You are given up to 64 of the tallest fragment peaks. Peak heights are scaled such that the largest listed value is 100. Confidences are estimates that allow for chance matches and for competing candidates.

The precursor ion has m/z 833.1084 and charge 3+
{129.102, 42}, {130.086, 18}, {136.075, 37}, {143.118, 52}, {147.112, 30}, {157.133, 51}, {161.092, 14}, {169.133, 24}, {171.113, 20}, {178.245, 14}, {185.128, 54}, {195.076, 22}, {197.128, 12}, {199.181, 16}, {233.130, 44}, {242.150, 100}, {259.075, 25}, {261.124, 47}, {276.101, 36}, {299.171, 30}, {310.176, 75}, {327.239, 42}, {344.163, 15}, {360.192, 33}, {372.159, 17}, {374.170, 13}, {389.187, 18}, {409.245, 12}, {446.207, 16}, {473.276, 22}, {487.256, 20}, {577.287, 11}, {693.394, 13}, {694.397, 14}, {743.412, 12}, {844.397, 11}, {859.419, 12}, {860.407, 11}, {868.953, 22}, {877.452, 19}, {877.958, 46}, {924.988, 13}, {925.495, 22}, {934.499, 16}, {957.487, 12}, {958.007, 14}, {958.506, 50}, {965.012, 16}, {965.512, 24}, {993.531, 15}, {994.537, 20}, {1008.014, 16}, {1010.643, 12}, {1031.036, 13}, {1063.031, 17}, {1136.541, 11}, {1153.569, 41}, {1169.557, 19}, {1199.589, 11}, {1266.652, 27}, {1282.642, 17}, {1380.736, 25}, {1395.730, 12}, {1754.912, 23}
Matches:
  ALGIQM[Oxidation]IP[Oxidation]YVLIC[Carbamidomethyl]DGKGNIVYK	toss-up
Identified fragments:
y(1)-H2O+: 129.102
y(1)-NH3+: 130.086
Imm-Y: 136.075
int LG-CO: 143.118
y(1)+: 147.112
a(2)+: 157.133
int LG: 171.113
b(2)+: 185.128
b(3)+: 242.150
int QM[Oxidation]: 276.101
int GIQ: 299.171
y(2)+: 310.176
int IQM[Oxidation]: 389.187
y(3)+: 409.245
int GIQM[Oxidation]: 446.207
y(10)++: 577.287
y(6)+: 693.394
b(7)+: 743.412
y(15)-H2O++: 868.953
y(15)++: 877.958
y(16)-H2O++: 925.495
y(16)++: 934.499
y(9)+: 993.531
y(17)++: 1008.014
y(18)-H2O++: 1063.031
y(10)-NH3+: 1136.541
y(10)+: 1153.569
y(11)+: 1266.652
y(15)+: 1754.912

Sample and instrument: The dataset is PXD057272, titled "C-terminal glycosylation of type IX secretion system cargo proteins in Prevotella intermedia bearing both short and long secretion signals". Species of origin: Prevotella intermedia ATCC 25611 = DSM 20706. Proteins were proteolysed with trypsin. The instrument was Orbitrap Fusion Lumos.